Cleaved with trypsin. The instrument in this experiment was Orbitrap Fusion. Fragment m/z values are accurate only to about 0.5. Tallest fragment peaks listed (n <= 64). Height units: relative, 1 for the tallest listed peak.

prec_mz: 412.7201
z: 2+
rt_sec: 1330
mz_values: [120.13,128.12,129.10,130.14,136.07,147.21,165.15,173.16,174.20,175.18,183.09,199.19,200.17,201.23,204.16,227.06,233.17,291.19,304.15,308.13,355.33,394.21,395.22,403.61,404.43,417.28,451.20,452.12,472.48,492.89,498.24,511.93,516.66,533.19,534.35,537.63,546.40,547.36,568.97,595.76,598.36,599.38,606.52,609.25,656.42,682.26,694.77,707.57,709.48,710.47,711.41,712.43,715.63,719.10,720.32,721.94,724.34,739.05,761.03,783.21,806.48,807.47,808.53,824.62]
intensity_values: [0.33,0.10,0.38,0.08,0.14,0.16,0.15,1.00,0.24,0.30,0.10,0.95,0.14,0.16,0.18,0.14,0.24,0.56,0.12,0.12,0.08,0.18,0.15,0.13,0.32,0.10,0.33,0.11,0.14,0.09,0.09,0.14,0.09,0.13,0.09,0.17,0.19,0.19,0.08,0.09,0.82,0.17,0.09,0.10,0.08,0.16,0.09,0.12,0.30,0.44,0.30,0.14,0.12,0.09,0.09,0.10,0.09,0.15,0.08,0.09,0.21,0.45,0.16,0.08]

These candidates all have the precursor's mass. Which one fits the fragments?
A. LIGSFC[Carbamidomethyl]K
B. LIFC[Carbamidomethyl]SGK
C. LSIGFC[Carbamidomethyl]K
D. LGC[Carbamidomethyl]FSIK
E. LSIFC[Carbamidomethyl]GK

Pick B, LIFC[Carbamidomethyl]SGK. Matched b and y fragment ions: 4 for A, 8 for B, 3 for C, 2 for D and 4 for E.

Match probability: 85%
Competing matches: IIFC[Carbamidomethyl]SGK - 10%
Fragment matches (top candidate): a2 at 199.19, y5 at 598.36, y3 at 291.19, y1-18 at 129.10, y4 at 451.20, imm(F) at 120.13, y6 at 711.41, y2 at 204.16, y5 13C at 599.38, y1 at 147.21, y6 13C at 712.43, y4 13C at 452.12